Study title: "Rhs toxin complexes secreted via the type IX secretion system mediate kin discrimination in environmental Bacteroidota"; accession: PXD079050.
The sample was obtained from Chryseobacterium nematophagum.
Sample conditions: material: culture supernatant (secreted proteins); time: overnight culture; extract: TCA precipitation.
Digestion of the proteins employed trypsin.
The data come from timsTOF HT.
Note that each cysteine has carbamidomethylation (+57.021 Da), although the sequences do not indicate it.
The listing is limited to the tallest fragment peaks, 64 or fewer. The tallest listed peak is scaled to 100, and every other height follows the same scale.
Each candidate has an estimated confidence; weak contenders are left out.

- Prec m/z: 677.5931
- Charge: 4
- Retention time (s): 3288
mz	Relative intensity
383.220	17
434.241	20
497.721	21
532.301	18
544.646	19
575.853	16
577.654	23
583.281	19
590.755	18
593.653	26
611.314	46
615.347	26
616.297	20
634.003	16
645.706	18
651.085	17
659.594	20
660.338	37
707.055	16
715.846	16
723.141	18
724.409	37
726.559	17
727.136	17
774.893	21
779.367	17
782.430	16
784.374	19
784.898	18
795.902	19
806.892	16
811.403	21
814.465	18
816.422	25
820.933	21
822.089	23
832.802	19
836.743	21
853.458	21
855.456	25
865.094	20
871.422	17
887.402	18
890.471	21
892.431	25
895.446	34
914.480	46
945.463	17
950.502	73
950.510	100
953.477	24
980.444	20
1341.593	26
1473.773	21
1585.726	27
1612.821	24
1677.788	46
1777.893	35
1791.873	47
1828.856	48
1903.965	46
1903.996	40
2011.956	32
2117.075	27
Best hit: SINFETATFKDFENIPELDIAHR, 90%
Mass error: +5.3 ppm
Intensity explained: 15%
Cleavages seen: 8 of 22
Order not fixed by the main ion series: S1-E5, T6-K10, D11-N14, D19-I20, A21-R23
Peak labels: 950.502 y8 | 611.314 y5 | 724.409 y6 | 2117.075 y18 | 853.458 y7 | 532.301 y9++ | 784.898 y13++ | 383.220 y3